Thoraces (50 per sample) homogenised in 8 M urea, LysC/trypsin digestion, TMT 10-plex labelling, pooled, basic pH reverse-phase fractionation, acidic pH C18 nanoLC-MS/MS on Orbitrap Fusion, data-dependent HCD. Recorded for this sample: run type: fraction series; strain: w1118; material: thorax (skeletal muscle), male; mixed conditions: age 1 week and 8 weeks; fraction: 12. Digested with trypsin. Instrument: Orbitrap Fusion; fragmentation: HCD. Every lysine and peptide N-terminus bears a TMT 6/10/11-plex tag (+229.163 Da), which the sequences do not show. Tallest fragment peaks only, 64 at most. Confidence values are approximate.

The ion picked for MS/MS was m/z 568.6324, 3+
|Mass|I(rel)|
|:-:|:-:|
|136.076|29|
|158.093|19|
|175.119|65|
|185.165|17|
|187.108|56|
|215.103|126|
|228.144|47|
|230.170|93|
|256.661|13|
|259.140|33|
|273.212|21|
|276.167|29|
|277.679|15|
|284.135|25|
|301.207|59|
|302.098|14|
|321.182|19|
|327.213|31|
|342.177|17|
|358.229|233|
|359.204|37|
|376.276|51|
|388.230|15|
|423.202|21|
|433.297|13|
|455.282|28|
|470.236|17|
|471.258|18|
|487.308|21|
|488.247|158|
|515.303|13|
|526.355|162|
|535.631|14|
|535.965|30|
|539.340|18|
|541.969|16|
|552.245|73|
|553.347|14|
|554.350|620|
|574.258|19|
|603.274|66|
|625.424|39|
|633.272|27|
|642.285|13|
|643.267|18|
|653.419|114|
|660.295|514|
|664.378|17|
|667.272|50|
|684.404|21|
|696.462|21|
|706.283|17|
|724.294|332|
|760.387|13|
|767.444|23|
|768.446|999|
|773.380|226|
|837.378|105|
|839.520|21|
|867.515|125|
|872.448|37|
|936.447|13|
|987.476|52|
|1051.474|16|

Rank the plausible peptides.
AGPVVDVLGDEM(ox)TR - 0.99

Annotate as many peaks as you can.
[(175.119, "y1"), (276.167, "y2"), (423.202, "y3"), (552.245, "y4"), (667.272, "y5"), (724.294, "y6"), (837.378, "y7"), (936.447, "y8"), (1051.474, "y9"), (301.207, "b1"), (358.229, "b2"), (455.282, "b3"), (554.350, "b4"), (653.419, "b5"), (768.446, "b6"), (867.515, "b7"), (158.093, "y1-NH3"), (259.140, "y2-NH3"), (359.204, "y3-CH4SO"), (488.247, "y4-CH4SO"), (603.274, "y5-CH4SO"), (660.295, "y6-CH4SO"), (706.283, "y6-H2O"), (773.380, "y7-CH4SO"), (872.448, "y8-CH4SO"), (987.476, "y9-CH4SO"), (273.212, "a1"), (526.355, "a4"), (625.424, "a5"), (839.520, "a7"), (187.108, "internal-VD-CO"), (215.103, "internal-VD"), (302.098, "internal-GDE"), (230.170, "cleaved tag")]

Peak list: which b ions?
b1, b2, b3, b4, b5, b6 and b7.

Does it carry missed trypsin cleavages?
There are none.

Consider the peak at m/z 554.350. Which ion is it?
The annotation at m/z 554.350 is b4, which stands for the first 4 residues (AGPV), charge 1+.